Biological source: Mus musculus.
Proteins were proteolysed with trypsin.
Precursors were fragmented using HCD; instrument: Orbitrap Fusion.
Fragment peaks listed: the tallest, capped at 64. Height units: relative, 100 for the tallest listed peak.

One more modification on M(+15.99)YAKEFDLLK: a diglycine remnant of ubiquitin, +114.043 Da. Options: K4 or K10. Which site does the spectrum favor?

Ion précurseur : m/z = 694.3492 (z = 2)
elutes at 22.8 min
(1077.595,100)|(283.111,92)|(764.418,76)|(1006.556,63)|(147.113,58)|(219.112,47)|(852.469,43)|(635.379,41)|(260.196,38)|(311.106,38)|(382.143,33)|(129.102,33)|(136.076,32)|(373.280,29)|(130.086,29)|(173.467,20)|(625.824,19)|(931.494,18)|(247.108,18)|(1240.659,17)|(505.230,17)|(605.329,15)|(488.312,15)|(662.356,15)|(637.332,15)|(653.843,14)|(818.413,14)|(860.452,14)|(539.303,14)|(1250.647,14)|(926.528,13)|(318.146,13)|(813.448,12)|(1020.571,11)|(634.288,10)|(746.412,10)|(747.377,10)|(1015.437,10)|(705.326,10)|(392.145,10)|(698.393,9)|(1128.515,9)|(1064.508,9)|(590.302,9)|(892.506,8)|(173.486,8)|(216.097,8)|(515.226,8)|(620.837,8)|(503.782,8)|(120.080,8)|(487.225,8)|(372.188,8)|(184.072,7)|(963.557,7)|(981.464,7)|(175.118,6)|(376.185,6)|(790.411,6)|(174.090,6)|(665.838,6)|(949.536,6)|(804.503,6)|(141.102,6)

Modification site K4, peptide M(+15.99)YAK(+114.04)EFDLLK. The signal assigned to y1 at 147.113, y5 at 635.379 and y6 at 764.418 is compatible with K4 and not with K10.

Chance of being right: 0.99
Fragment matches: 120.08 = imm F, 129.10 = y1-H2O, 130.09 = y1-NH3, 136.08 = imm Y, 147.11 = y1, 247.11 = b2-CH4SO, 260.20 = y2, 283.11 = a2, 311.11 = b2, 318.15 = b3-CH4SO, 372.19 = K(+114.04)E internal, 373.28 = y3, 376.19 = FDL internal, 382.14 = b3, 392.15 = EFD internal, 488.31 = y4, 503.78 = y7++, 505.23 = EFDL internal, 539.30 = y8++, 620.84 = y9++, 634.29 = K(+114.04)EFD internal, 635.38 = y5, 662.36 = prec-CH4SO++, 746.41 = y6-H2O, 764.42 = y6, 1006.56 = y7, 1064.51 = b8-CH4SO, 1077.60 = y8, 1128.52 = b8, 1240.66 = y9